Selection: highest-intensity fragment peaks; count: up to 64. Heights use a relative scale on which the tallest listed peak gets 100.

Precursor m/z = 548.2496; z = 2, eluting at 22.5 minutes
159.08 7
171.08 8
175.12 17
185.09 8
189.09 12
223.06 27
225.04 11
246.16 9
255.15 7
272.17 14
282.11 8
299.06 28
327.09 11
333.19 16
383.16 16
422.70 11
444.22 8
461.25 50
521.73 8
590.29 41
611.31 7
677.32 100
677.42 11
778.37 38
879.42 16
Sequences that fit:
- ESTTSEQSAR: 99%
Molecular formula: C41H70N14O21; Precursor error: +0.6 ppm; Bond coverage: 8 of 9; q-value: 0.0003; Source protein: ATP synthase F(1) complex subunit gamma, mitochondrial (ATP5F1C, P36542); Organism: Homo sapiens; Measured neutral mass: 1094.485 Da
Fragment ions: y1+ 175.12; a2+ 189.09; y2+ 246.16; y3+ 333.19; y4-NH3+ 444.22; y4+ 461.25; y5+ 590.29; y6+ 677.32; y7+ 778.37; y8+ 879.42

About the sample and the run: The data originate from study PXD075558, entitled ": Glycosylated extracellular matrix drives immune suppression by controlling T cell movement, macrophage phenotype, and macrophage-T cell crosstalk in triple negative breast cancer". Source organism: Homo sapiens. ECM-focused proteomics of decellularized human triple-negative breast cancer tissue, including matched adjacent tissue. The digest was prepared with trypsin. These spectra were measured on Q Exactive.